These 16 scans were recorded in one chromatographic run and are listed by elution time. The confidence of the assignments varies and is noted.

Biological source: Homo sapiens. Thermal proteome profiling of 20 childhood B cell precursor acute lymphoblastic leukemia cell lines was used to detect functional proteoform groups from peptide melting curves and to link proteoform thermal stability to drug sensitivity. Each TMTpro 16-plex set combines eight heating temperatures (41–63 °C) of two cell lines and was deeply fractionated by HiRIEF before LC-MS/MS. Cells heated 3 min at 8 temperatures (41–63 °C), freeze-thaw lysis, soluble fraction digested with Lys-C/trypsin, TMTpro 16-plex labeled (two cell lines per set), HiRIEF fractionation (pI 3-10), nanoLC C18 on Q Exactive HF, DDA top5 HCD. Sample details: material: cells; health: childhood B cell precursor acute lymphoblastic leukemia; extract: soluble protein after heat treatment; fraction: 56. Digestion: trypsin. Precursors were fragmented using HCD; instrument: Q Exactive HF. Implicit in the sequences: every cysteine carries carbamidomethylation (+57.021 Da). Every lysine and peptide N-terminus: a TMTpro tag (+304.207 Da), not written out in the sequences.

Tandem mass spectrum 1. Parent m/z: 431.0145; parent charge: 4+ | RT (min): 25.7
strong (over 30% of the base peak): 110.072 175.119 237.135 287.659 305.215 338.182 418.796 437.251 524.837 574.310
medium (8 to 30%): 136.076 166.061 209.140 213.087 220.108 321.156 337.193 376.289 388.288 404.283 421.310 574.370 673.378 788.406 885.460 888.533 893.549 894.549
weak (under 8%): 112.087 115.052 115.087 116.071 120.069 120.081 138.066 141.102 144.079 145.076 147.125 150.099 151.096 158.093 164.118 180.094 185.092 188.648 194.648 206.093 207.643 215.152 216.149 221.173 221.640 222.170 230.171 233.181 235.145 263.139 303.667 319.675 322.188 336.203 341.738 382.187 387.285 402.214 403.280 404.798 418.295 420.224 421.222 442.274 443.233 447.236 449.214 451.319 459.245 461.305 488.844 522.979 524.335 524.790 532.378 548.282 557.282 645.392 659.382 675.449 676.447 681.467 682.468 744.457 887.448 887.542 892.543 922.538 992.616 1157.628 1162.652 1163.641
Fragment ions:
175.12  y(1) +R
338.18  y(2) +Y
437.25  y(3) +V
574.31  y(4) +H
287.66  y(4)++
673.38  y(5) +V
337.19  y(5)++
788.41  y(6) +D
885.46  y(7) +P
443.23  y(7)++
659.38  y(8)++ +K
404.28  b(1) +V
418.80  b(2)++ +K
524.84  b(4)++ +PD
574.37  b(5)++ +V
158.09  y(1)-NH3
321.16  y(2)-NH3
420.22  y(3)-NH3
557.28  y(4)-NH3
376.29  a(1)
185.09  int. PD-CO
209.14  int. VH-CO
213.09  int. PD
235.15  int. VY-CO
237.14  int. VH
263.14  int. VY
336.20  int. VHV
449.21  int. PDVH
548.28  int. PDVHV
645.39  int. KPD
744.46  int. KPDV
110.07  immonium H
112.09  immonium R-NH3
136.08  immonium Y
305.22  tag ion
Call: VKPDVHVYR
Match probability: 0.99

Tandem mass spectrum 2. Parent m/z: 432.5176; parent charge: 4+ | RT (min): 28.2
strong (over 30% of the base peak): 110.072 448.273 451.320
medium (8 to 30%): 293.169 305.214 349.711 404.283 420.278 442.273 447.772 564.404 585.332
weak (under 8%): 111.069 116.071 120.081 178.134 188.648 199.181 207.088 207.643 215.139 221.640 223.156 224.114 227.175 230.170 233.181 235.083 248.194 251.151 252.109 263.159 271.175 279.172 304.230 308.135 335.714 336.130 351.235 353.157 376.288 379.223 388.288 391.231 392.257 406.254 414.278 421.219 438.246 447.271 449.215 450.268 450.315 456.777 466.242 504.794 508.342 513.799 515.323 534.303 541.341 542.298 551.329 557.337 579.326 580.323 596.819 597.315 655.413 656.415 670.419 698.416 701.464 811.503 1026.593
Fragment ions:
451.32  y(1) +K
564.40  y(2) +L
701.46  y(3) +H
351.24  y(3)++
515.32  y(6)++ +LTN
448.27  b(1) +E[Methyl]
585.33  b(2) +H
293.17  b(2)++
698.42  b(3) +L
349.71  b(3)++
811.50  b(4) +L
406.25  b(4)++
456.78  b(5)++ +T
1026.59  b(6) +N
513.80  b(6)++
450.27  y(5)-NH3++
447.77  b(5)-H2O++
504.79  b(6)-H2O++
420.28  a(1)
557.34  a(2)
670.42  a(3)
199.18  int. LL-CO
215.14  int. LT
223.16  int. HL-CO
224.11  int. NH-CO
227.18  int. LL
251.15  int. HL
252.11  int. NH
353.16  int. TNH
466.24  int. LTNH
110.07  immonium H
305.21  tag ion
Call: E[Methyl]HLLTNHLK
Match probability: 0.90

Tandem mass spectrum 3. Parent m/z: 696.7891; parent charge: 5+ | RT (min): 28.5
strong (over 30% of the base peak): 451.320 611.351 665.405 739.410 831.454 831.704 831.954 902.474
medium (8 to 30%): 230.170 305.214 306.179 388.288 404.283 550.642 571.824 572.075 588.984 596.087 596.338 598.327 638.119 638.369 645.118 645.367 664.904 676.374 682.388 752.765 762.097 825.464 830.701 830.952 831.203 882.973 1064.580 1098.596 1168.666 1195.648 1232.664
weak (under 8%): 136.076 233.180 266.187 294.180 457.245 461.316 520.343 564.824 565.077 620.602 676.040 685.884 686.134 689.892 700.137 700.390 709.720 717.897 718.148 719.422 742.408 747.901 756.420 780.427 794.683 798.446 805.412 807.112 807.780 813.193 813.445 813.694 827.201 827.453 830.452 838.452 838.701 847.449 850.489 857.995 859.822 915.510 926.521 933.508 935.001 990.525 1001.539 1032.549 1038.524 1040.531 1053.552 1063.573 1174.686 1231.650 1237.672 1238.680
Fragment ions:
451.32  y(1) +K
611.35  y(2) +C
306.18  y(2)++
682.39  y(3) +A
739.41  y(4) +G
902.47  y(5) +Y
1001.54  y(6) +V
1098.60  y(7) +P
1195.65  y(8) +P
598.33  y(8)++
858.00  y(10)++ +SK
915.51  y(11)++ +D
461.32  b(1) +R
719.42  b(7)++
825.46  b(9)++ +PD
550.64  b(9)+++
882.97  b(10)++ +D
588.98  b(10)+++
762.10  b(12)+++ +SK
859.82  b(15)+++ +PPV
294.18  int. PPV
457.25  int. PPVY
847.45  int. PDDSK
136.08  immonium Y
305.21  tag ion
Call: RPMGQMKPDDSKPPVYGACK picked at isotope +1
Match probability: 0.99

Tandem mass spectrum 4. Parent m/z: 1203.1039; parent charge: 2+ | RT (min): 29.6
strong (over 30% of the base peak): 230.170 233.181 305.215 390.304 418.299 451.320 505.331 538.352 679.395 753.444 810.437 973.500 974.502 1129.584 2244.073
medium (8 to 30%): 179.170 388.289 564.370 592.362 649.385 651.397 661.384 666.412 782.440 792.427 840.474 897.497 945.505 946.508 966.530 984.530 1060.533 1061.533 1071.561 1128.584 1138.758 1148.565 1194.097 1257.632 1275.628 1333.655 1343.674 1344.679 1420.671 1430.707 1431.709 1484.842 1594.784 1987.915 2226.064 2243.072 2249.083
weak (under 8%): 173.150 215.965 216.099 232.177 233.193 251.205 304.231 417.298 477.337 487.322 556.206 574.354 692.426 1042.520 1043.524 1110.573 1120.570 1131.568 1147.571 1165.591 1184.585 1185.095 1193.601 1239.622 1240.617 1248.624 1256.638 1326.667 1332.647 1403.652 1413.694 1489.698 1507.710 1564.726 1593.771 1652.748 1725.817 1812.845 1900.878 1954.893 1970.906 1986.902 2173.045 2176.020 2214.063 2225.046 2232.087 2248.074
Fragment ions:
451.32  y(1) +K
538.35  y(2) +S
666.41  y(3) +Q
753.44  y(4) +S
840.47  y(5) +S
897.50  y(6) +G
984.53  y(7) +S
1071.56  y(8) +S
1128.58  y(9) +G
1256.64  y(10) +Q
1343.67  y(11) +S
1430.71  y(12) +S
1593.77  y(13) +Y
418.30  b(1) +L
505.33  b(2) +S
592.36  b(3) +S
679.40  b(4) +S
810.44  b(5) +M
973.50  b(6) +Y
1060.53  b(7) +S
1147.57  b(8) +S
1275.63  b(9) +Q
1332.65  b(10) +G
649.39  y(3)-NH3
1110.57  y(9)-H2O
1239.62  y(10)-NH3
487.32  b(2)-H2O
574.35  b(3)-H2O
661.38  b(4)-H2O
792.43  b(5)-H2O
1042.52  b(7)-H2O
390.30  a(1)
477.34  a(2)
564.37  a(3)
651.40  a(4)
782.44  a(5)
945.51  a(6)
216.10  int. SQ
305.22  tag ion
946.51  a(6) 13C
974.50  b(6) 13C
1043.52  b(7)-H2O 13C
1061.53  b(7) 13C
1129.58  y(9) 13C
1148.57  b(8) 13C
1240.62  y(10)-NH3 13C
1257.63  y(10) 13C
1333.66  b(10) 13C
1344.68  y(11) 13C
1431.71  y(12) 13C
1594.78  y(13) 13C
Call: LSSSMYSSQGSSGSSQSK picked at isotope +2
Match probability: 0.99

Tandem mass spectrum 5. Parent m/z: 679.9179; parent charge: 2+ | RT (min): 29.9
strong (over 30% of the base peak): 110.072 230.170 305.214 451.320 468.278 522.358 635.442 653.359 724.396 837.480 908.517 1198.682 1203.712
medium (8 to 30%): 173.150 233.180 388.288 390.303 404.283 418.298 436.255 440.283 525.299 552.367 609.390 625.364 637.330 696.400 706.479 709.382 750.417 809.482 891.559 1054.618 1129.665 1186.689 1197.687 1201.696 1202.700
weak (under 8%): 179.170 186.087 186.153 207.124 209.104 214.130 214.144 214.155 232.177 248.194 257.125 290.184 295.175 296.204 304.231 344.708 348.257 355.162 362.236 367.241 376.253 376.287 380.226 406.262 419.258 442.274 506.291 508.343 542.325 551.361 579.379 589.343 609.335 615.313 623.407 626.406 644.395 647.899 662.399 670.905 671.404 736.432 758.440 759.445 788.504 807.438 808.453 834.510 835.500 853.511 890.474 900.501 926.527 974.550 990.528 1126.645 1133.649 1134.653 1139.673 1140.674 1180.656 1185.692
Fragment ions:
451.32  y(1) +K
522.36  y(2) +A
635.44  y(3) +L
706.48  y(4) +A
891.56  y(6) +GQ
468.28  b(1) +Y
525.30  b(2) +G
653.36  b(3) +Q
724.40  b(4) +A
837.48  b(5) +L
908.52  b(6) +A
440.28  a(1)
625.36  a(3)
696.40  a(4)
809.48  a(5)
671.40  p-NH3++
257.13  int. GQA
305.21  tag ion
Call: YGQALAK
Match probability: 0.99

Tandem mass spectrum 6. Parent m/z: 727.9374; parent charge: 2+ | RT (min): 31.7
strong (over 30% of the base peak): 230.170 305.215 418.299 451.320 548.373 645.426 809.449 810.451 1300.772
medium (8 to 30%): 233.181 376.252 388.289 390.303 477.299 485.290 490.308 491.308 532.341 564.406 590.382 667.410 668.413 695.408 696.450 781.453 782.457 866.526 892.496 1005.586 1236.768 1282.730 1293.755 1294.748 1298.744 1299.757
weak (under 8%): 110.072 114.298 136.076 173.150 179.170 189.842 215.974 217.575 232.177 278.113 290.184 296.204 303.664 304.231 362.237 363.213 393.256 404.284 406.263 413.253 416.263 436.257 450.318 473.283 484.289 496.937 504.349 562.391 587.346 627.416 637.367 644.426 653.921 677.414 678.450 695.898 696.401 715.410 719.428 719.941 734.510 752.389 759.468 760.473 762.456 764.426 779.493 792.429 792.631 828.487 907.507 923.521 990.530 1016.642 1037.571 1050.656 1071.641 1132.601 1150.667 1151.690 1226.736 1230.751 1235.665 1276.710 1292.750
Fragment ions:
451.32  y(1) +K
548.37  y(2) +P
645.43  y(3) +P
759.47  y(4) +N
418.30  b(1) +L
532.34  b(2) +N
695.41  b(3) +Y
809.45  b(4) +N
627.42  y(3)-H2O
792.43  b(4)-NH3
390.30  a(1)
504.35  a(2)
667.41  a(3)
781.45  a(4)
136.08  immonium Y
305.22  tag ion
668.41  a(3) 13C
760.47  y(4) 13C
782.46  a(4) 13C
810.45  b(4) 13C
Call: LNYNPPK picked at isotope +1
Match probability: 0.99

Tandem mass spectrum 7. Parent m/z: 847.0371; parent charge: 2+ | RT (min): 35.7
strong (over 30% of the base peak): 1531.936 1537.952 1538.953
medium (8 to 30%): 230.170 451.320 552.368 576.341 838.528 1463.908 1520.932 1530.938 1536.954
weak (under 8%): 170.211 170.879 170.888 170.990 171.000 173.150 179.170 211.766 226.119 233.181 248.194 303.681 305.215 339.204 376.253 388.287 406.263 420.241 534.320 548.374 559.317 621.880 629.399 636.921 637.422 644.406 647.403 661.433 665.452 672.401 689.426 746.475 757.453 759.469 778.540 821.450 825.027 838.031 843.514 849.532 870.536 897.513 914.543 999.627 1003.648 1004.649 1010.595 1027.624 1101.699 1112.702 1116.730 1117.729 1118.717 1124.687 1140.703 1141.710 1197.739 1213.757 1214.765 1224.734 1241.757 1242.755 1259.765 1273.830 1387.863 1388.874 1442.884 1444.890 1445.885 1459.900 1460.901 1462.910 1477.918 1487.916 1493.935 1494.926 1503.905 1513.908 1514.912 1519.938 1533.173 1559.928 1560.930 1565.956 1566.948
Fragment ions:
451.32  y(1) +K
552.37  y(2) +T
665.45  y(3) +L
778.54  y(4) +I
1003.65  y(6) +PQ
1116.73  y(7) +I
636.92  y(8)++ +R
420.24  b(1) +D
576.34  b(2) +R
689.43  b(3) +I
914.54  b(5) +PQ
1027.62  b(6) +I
1140.70  b(7) +L
1241.76  b(8) +T
559.32  b(2)-NH3
672.40  b(3)-NH3
897.51  b(5)-NH3
1010.60  b(6)-NH3
1224.73  b(8)-NH3
661.43  a(3)
999.63  a(6)
1213.76  a(8)
838.03  p-NH3++
305.22  tag ion
637.42  y(8)++ 13C
838.53  p-NH3++ 13C
1004.65  y(6) 13C
1117.73  y(7) 13C
1141.71  b(7) 13C
1214.77  a(8) 13C
1242.76  b(8) 13C
Call: DRIPQILTK picked at isotope +1
Match probability: 0.99

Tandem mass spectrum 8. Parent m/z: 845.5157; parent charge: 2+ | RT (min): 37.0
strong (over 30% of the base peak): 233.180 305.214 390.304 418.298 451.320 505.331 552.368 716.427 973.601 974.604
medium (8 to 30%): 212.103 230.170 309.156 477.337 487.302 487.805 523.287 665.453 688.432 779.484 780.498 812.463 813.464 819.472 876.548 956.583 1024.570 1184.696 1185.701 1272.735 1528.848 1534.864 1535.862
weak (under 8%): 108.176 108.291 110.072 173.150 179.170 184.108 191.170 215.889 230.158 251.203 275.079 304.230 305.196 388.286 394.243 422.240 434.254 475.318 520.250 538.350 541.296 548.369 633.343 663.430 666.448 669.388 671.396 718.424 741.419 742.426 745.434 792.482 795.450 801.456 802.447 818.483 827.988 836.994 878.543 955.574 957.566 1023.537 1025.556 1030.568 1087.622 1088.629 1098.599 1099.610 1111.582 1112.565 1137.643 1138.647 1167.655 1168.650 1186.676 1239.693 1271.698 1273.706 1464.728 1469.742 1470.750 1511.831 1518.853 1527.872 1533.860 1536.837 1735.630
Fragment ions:
451.32  y(1) +K
552.37  y(2) +T
665.45  y(3) +L
876.55  y(5) +PN
973.60  y(6) +P
487.30  y(6)++
1184.70  y(8) +PN
418.30  b(1) +L
505.33  b(2) +S
716.43  b(4) +PN
1024.57  b(7) +PPN
390.30  a(1)
477.34  a(2)
688.43  a(4)
184.11  int. PN-CO
212.10  int. PN
309.16  int. PNP
422.24  int. PPNL
520.25  int. PNPPN
523.29  int. PPNLT
305.21  tag ion
487.81  y(6)++ 13C
974.60  y(6) 13C
1185.70  y(8) 13C
Call: LSPNPPNLTK picked at isotope +1
Match probability: 0.99

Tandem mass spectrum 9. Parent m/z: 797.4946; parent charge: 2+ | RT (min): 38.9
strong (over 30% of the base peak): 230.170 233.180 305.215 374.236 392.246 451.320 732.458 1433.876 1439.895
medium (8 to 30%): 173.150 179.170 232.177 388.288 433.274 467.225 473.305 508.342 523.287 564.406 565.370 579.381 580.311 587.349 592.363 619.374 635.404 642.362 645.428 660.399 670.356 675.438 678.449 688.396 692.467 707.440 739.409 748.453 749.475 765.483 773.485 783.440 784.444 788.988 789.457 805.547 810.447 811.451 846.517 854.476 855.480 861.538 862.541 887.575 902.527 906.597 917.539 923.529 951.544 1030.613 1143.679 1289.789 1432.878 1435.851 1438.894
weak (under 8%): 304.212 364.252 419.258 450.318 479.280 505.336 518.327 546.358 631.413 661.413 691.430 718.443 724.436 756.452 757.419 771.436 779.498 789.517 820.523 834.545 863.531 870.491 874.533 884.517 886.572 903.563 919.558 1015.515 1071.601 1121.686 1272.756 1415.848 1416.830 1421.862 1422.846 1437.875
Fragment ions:
451.32  y(1) +K
635.40  y(3) +PS
732.46  y(4) +P
392.25  b(1) +S
479.28  b(2) +S
592.36  b(3) +L
691.43  b(4) +V
748.45  b(5) +G
861.54  b(6) +L
364.25  a(1)
305.22  tag ion
862.54  b(6) 13C
Call: SSLVGLPPSK picked at isotope +1
Match probability: 0.90

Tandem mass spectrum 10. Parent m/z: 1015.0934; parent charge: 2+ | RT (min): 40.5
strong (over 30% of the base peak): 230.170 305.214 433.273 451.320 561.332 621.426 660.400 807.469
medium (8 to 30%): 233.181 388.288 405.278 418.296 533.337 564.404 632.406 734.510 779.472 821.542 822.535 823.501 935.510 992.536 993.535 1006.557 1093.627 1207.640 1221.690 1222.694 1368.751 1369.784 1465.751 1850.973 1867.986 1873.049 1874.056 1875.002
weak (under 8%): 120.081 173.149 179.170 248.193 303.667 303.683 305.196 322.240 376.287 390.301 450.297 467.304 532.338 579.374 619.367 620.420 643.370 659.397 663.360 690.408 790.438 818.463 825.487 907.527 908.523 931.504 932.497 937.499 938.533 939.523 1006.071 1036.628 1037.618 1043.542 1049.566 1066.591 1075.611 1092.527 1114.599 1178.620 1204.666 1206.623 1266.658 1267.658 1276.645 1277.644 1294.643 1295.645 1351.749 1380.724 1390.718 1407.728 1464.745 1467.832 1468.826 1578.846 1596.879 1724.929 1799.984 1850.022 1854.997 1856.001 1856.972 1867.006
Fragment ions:
451.32  y(1) +K
564.40  y(2) +L
621.43  y(3) +G
734.51  y(4) +L
821.54  y(5) +S
1036.63  y(7) +TN
1222.69  y(9) +Q[Deamidated]G
1468.83  y(11) +VF
1596.88  y(12) +Q
433.27  b(1) +Q
561.33  b(2) +Q
660.40  b(3) +V
807.47  b(4) +F
993.54  b(6) +Q[Deamidated]G
1295.65  b(9) +TNS
1465.75  b(11) +LG
1578.85  b(12) +L
1351.75  y(10)-H2O
643.37  b(3)-NH3
790.44  b(4)-NH3
1277.64  b(9)-H2O
1390.72  b(10)-H2O
405.28  a(1)
533.34  a(2)
632.41  a(3)
779.47  a(4)
1267.66  a(9)
1006.07  p-H2O++
120.08  immonium F
305.21  tag ion
Call: QQVFQ[Deamidated]GTNSLGLK
Match probability: 0.55
Competing matches: QQVFQGTN[Deamidated]SLGLK, 0.25; QQVFQGTNSLGLK picked at isotope +1, 0.10
The extra dalton could be deamidation or an isotope peak.

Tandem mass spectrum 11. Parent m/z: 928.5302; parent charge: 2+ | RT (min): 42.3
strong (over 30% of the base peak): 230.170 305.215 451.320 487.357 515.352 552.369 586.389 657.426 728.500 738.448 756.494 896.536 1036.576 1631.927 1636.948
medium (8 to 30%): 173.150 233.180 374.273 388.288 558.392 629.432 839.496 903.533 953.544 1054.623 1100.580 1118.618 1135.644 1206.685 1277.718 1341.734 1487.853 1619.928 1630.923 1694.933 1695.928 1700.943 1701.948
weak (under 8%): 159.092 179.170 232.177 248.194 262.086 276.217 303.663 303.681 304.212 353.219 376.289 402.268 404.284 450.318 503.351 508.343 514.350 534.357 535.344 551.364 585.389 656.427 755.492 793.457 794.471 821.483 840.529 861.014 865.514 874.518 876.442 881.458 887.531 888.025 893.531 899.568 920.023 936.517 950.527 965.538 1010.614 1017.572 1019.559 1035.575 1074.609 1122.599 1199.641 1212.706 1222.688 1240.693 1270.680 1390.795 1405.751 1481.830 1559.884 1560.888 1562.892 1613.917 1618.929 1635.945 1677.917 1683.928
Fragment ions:
451.32  y(1) +K
552.37  y(2) +T
738.45  y(3) +W
839.50  y(4) +T
953.54  y(5) +N
1100.58  y(6) +M[Oxidation]
1199.64  y(7) +V
1270.68  y(8) +A
402.27  b(1) +P
515.35  b(2) +I
586.39  b(3) +A
657.43  b(4) +A
756.49  b(5) +V
903.53  b(6) +M[Oxidation]
1017.57  b(7) +N
1118.62  b(8) +T
1405.75  b(10) +WT
534.36  y(2)-H2O
535.34  y(2)-NH3
821.48  y(4)-H2O
936.52  y(5)-NH3
1036.58  y(6)-CH4SO
1135.64  y(7)-CH4SO
1206.69  y(8)-CH4SO
1277.72  y(9)-CH4SO
1390.80  y(10)-CH4SO
1054.62  b(8)-CH4SO
374.27  a(1)
487.36  a(2)
558.39  a(3)
629.43  a(4)
728.50  a(5)
896.54  p-CH4SO++
920.02  p-NH3++
262.09  int. M[Oxidation]N
159.09  immonium W
305.22  tag ion
Call: PIAAVM[Oxidation]NTWTK
Match probability: 0.99

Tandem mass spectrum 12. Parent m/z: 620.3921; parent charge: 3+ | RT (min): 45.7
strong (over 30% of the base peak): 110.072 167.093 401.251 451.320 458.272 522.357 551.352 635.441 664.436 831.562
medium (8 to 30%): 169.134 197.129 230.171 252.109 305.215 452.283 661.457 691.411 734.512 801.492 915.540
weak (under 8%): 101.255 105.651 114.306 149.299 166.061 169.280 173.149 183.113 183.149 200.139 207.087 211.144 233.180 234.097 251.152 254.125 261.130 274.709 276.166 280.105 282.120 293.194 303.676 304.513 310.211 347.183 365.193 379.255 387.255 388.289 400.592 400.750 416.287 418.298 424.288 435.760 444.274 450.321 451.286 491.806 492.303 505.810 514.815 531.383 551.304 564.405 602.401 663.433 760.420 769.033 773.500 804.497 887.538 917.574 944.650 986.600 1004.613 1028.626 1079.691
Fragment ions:
451.32  y(1) +K
522.36  y(2) +A
635.44  y(3) +L
734.51  y(4) +V
831.56  y(5) +P
416.29  y(5)++
944.65  y(6) +L
452.28  b(1) +F
551.35  b(2) +V
664.44  b(3) +I
801.49  b(4) +H
401.25  b(4)++
915.54  b(5) +N
458.27  b(5)++
1028.63  b(6) +L
514.82  b(6)++
505.81  b(6)-H2O++
424.29  a(1)
773.50  a(4)
887.54  a(5)
169.13  int. PV-CO
183.15  int. LP-CO
197.13  int. PV
211.14  int. LP
251.15  int. IH
252.11  int. HN
310.21  int. LPV
365.19  int. IHN
110.07  immonium H
305.22  tag ion
Call: FVIHNLPVLAK
Match probability: 0.90

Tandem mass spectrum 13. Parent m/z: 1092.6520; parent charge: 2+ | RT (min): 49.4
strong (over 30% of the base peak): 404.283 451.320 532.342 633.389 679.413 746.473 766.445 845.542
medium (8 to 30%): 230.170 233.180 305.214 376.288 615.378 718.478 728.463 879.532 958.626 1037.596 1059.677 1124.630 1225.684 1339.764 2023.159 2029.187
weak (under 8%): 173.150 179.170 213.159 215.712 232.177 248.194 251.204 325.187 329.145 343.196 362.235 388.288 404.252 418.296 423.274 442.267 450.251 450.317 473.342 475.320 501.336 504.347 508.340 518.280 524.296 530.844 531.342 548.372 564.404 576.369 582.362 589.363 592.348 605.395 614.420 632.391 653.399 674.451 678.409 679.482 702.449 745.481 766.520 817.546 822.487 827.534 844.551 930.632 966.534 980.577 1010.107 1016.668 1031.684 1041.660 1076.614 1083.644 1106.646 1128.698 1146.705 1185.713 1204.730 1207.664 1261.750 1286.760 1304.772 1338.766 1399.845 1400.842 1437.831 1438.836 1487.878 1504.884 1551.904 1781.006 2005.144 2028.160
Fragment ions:
451.32  y(1) +K
582.36  y(2) +M
679.41  y(3) +P
766.45  y(4) +S
879.53  y(5) +L
980.58  y(6) +T
1037.60  y(7) +G
1124.63  y(8) +S
1225.68  y(9) +T
1338.77  y(10) +L
1437.83  y(11) +V
404.28  b(1) +V
532.34  b(2) +Q
633.39  b(3) +T
746.47  b(4) +I
845.54  b(5) +V
958.63  b(6) +L
1059.68  b(7) +T
1146.71  b(8) +S
1304.77  b(10) +GT
1504.88  b(12) +LS
1207.66  y(9)-H2O
615.38  b(3)-H2O
728.46  b(4)-H2O
827.53  b(5)-H2O
1041.66  b(7)-H2O
1128.70  b(8)-H2O
1185.71  b(9)-H2O
1286.76  b(10)-H2O
1399.85  b(11)-H2O
1400.84  b(11)-NH3
1487.88  b(12)-NH3
376.29  a(1)
504.35  a(2)
605.40  a(3)
718.48  a(4)
817.55  a(5)
930.63  a(6)
1031.68  a(7)
1083.64  p-NH3++
213.16  int. IV
325.19  int. QTI-H2O
343.20  int. QTI
442.27  int. QTIV
305.21  tag ion
1339.76  y(10) 13C
1438.84  y(11) 13C
Call: VQTIVLTSGTLSPMK picked at isotope +1
Match probability: 0.99

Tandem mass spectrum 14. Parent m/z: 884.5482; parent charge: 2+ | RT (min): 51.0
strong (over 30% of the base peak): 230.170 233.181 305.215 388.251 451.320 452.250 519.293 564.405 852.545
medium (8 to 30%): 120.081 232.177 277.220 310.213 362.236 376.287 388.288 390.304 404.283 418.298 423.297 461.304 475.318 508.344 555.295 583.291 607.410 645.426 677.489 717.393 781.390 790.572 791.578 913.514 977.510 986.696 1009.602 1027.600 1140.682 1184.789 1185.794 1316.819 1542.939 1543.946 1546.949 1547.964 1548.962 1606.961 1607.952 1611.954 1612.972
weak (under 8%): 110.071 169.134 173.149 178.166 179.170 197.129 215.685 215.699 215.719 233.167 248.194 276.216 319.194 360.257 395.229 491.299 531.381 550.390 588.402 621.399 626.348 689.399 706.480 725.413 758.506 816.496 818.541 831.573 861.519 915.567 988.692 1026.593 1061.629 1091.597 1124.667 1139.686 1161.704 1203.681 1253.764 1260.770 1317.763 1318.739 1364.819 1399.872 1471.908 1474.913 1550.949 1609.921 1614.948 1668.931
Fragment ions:
451.32  y(1) +K
564.41  y(2) +L
677.49  y(3) +L
790.57  y(4) +I
986.70  y(6) +PV
1184.79  y(8) +PT
452.25  b(1) +M[Oxidation]
583.29  b(2) +M
781.39  b(4) +PT
977.51  b(6) +PV
1203.68  b(8) +IL
519.29  b(2)-CH4SO
717.39  b(4)-CH4SO
913.51  b(6)-CH4SO
1026.59  b(7)-CH4SO
1139.69  b(8)-CH4SO
555.30  a(2)
310.21  int. PVI
395.23  int. PTPV
423.30  int. PVIL
621.40  int. PTPVIL
305.22  tag ion
791.58  y(4) 13C
1027.60  b(7)-CH4SO 13C
1140.68  b(8)-CH4SO 13C
1185.79  y(8) 13C
Call: M[Oxidation]MPTPVILLK picked at isotope +1
Match probability: 0.99

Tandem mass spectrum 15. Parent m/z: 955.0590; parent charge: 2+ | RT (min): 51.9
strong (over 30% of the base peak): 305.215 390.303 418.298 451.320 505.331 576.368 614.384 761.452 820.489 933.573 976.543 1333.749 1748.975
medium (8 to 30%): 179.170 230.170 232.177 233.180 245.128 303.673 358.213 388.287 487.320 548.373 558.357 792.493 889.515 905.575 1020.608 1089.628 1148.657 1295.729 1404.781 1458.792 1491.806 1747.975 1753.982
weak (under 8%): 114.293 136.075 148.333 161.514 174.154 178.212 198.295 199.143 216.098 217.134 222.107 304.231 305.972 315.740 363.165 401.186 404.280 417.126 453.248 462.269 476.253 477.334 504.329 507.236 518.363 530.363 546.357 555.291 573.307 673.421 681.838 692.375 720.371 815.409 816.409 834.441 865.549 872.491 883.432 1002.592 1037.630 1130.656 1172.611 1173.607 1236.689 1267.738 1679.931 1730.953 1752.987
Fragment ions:
451.32  y(1) +K
614.38  y(2) +Y
761.45  y(3) +F
889.52  y(4) +Q
976.54  y(5) +S
1089.63  y(6) +I
1236.69  y(7) +F
1333.75  y(8) +P
1404.78  y(9) +A
1491.81  y(10) +S
418.30  b(1) +L
505.33  b(2) +S
576.37  b(3) +A
673.42  b(4) +P
820.49  b(5) +F
933.57  b(6) +I
1020.61  b(7) +S
1148.66  b(8) +Q
1295.73  b(9) +F
1458.79  b(10) +Y
872.49  y(4)-NH3
487.32  b(2)-H2O
558.36  b(3)-H2O
1002.59  b(7)-H2O
1130.66  b(8)-H2O
390.30  a(1)
477.33  a(2)
548.37  a(3)
792.49  a(5)
905.58  a(6)
1267.74  a(9)
216.10  int. SQ
217.13  int. PF-CO
245.13  int. PF
358.21  int. PFI
363.17  int. SQF
476.25  int. FISQ
573.31  int. PFISQ
720.37  int. PFISQF
136.08  immonium Y
305.22  tag ion
Call: LSAPFISQFYK
Match probability: 0.99

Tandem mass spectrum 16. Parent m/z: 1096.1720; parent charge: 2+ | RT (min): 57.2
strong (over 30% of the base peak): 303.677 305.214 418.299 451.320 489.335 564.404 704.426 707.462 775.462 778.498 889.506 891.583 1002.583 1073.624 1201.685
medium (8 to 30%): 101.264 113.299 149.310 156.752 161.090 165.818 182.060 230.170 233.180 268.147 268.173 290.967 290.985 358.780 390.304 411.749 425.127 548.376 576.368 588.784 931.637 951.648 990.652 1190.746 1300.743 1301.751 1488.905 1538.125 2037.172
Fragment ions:
451.32  y(1) +K
564.40  y(2) +L
707.46  y(3) +E[Methyl]
778.50  y(4) +A
891.58  y(5) +L
990.65  y(6) +V
418.30  b(1) +L
489.34  b(2) +A
576.37  b(3) +S
704.43  b(4) +Q
775.46  b(5) +A
889.51  b(6) +N
1002.58  b(7) +I
1073.62  b(8) +A
1201.69  b(9) +Q
1300.74  b(10) +V
390.30  a(1)
548.38  a(3)
305.21  tag ion
1301.75  b(10) 13C
Call: LASQANIAQVLAE[Methyl]LK
Match probability: 0.90